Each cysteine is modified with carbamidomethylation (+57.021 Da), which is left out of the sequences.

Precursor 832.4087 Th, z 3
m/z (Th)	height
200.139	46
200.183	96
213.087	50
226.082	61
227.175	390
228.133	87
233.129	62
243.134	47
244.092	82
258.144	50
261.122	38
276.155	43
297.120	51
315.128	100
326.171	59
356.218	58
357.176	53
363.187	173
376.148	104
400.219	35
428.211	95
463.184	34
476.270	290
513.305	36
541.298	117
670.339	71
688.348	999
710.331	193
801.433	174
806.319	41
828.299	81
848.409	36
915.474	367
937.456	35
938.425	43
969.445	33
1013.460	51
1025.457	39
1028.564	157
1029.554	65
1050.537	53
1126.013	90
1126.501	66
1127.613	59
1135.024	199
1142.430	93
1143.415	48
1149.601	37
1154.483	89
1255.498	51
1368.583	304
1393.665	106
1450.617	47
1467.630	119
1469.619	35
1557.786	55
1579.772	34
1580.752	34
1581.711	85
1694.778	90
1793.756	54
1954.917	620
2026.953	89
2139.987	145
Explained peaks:
y2: 276.16
y3: 363.19
y4: 476.27
y6: 688.35
y7: 801.43
y8: 915.47
y9: 1028.56
y10: 1127.61
y14: 1557.79
y17: 1954.92
y19: 2139.99
y20^2+: 1135.02
b2: 227.18
b3: 356.22
b5: 541.30
b8: 938.43
b9: 1025.46
b12: 1368.58
b14: 1580.75
b15: 1694.78
y2-H2O: 258.14
y6-H2O: 670.34
y17-NH3^2+: 969.45
y20-H2O^2+: 1126.01
y20-NH3^2+: 1126.50
b13-NH3: 1450.62
a5: 513.31
internal LN-CO: 200.14
internal PD: 213.09
internal EN-H2O: 226.08
internal LN: 228.13
internal PY-CO: 233.13
internal IE: 243.13
internal EN: 244.09
internal PY: 261.12
internal ENA-H2O: 297.12
internal ENA: 315.13
internal IPD: 326.17
internal IEN: 357.18
internal IENA: 428.21
First choice: IIENAPYDSVEDVLNIPDLSEK + a sodium ion in place of a proton (+21.982 Da) (site open), 90%

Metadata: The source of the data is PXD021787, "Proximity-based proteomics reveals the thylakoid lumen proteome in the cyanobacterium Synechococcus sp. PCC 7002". Organisms in this study: Synechococcus sp. and Picosynechococcus sp. PCC 7002. Experimental condition: strain: PCC 7002; material: cells; medium: A+ medium, 37 °C, continuous light; treatment: biotin-phenol 2.5 mM 30 min then H2O2 10 mM 1 min (APEX2 labelling); extract: streptavidin enrichment of biotinylated proteins, on-bead trypsin digest. Digest: trypsin. MS used: Q Exactive HF-X. Where isotope peaks gave a fragment's charge, it was converted to its singly charged m/z.